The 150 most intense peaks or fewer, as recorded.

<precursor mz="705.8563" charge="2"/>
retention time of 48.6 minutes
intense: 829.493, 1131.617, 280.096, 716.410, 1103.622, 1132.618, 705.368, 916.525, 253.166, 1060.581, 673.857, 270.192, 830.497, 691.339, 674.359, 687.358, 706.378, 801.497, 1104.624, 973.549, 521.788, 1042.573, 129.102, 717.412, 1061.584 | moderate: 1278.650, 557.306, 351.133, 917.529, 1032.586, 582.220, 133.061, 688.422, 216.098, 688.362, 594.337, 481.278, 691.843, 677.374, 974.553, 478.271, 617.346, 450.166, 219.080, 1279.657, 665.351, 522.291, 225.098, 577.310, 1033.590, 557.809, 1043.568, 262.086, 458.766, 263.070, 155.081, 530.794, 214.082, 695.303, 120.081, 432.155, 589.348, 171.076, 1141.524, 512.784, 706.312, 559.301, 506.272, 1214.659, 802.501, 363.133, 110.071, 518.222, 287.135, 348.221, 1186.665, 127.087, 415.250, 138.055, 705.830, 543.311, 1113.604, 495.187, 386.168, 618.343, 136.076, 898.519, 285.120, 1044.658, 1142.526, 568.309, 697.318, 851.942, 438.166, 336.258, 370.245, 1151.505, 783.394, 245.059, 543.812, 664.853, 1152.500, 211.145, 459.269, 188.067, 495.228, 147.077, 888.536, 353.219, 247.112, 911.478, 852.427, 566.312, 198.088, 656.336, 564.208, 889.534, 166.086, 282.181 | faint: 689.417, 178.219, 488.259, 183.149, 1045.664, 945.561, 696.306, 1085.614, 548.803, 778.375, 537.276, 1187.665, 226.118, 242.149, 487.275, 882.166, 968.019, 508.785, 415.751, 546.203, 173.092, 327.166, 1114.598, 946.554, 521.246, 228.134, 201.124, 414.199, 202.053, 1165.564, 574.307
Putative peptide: LRPSYVLSGSAM(ox)N
Estimated confidence: 99%
Modified residues: oxidation on M12; Elemental formula: C60H99N17O20S; Mass error: +0.5 ppm; Backbone bonds with an ion: 9 of 12; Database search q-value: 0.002; Protein match: Carbamoyl-phosphate synthase [ammonia], mitochondrial (CPS1, P31327); Taxon: Homo sapiens; Order taken from the database: L1-R2, P3-Y5
What each peak is:
133.061: y1
280.096: y2
351.133: y3
438.166: y4
495.187: y5
582.220: y6
695.303: y7
1141.524: y11
270.192: b2
617.346: b5
716.410: b6
829.493: b7
415.250: b7^2+
916.525: b8
458.766: b8^2+
973.549: b9
487.275: b9^2+
1060.581: b10
530.794: b10^2+
1131.617: b11
566.312: b11^2+
1278.650: b12
216.098: y2-CH4SO
262.086: y2-H2O
263.070: y2-NH3
287.135: y3-CH4SO
518.222: y6-CH4SO
564.208: y6-H2O
253.166: b2-NH3
898.519: b8-H2O
478.271: b9-H2O^2+
1042.573: b10-H2O
521.788: b10-H2O^2+
1113.604: b11-H2O
557.306: b11-H2O^2+
1214.659: b12-CH4SO
589.348: a5
801.497: a7
888.536: a8
1032.586: a10
1103.622: a11
673.857: parent-CH4SO^2+
201.124: internal-LS
219.080: internal-AM(ox)
363.133: internal-GSAM(ox)
136.076: Y immonium
415.751: b7^2+ M+1
459.269: b8^2+ M+1
522.291: b10-H2O^2+ M+1
557.809: b11-H2O^2+ M+1
618.343: b5 M+1
674.359: parent-CH4SO^2+ M+1
696.306: y7 M+1
717.412: b6 M+1
802.501: a7 M+1
830.497: b7 M+1
889.534: a8 M+1
917.529: b8 M+1
974.553: b9 M+1
1033.590: a10 M+1
1043.568: b10-H2O M+1
1061.584: b10 M+1
1104.624: a11 M+1
1114.598: b11-H2O M+1
1132.618: b11 M+1
1142.526: y11 M+1
1279.657: b12 M+1

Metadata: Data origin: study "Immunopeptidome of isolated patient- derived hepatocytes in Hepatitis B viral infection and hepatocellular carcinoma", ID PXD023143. Source species: Homo sapiens. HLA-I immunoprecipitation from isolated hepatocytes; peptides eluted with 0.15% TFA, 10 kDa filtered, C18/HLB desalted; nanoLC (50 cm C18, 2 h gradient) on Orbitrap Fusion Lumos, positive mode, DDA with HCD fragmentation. Sample details: extract: HLA-I bound peptides (immunoprecipitation). Protease treatment was omitted before the peptides were measured. MS instrument: Orbitrap Fusion Lumos | fragmentation: HCD.